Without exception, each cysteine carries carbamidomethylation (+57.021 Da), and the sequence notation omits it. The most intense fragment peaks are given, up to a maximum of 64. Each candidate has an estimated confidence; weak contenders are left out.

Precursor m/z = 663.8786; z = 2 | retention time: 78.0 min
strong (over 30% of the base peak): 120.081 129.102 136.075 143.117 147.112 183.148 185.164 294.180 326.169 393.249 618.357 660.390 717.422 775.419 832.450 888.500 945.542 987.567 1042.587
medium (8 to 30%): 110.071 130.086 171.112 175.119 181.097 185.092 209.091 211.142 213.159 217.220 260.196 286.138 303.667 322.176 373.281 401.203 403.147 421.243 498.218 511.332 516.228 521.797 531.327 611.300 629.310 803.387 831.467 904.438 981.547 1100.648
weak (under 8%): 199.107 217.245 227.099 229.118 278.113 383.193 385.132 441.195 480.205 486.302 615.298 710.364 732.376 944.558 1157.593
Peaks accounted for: y8 = 888.500, y7 = 775.419, y9 = 987.567, y6 = 660.390, y1-H2O = 129.102, y1 = 147.112, b4-H2O = 421.243, y1-NH3 = 130.086, b2-H2O = 209.091, b3-H2O = 322.176, y2 = 260.196, LDG internal = 286.138, DGTE internal = 403.147, y3 = 373.281, y10 = 1100.648, GTEI internal = 401.203, b2 = 227.099, a2 = 199.107
What it could be:
* EPIVLDGTEIIK: 99%
Modifications: none | Calculated mass: 1325.7442 Da | Precursor mass error: -1.2 ppm | Explained intensity: 34% | Cleavages seen: 8 of 11 | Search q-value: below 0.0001 | Protein: Ribonuclease R (rnr, A0AAX1K3B3) | Position in protein: 173-184 | Taxon: Streptococcus mutans | Residues whose order the peaks leave open: E1-P2, G7-E9

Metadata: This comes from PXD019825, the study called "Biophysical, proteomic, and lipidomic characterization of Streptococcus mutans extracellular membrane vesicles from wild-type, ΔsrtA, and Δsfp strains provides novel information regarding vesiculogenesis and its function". Sample from Streptococcus mutans serotype C. Sample details: material: cytoplasmic membrane; medium: Terleckyj defined medium; genotype: wild type. Digestion protease: trypsin. MS instrument: Q Exactive HF.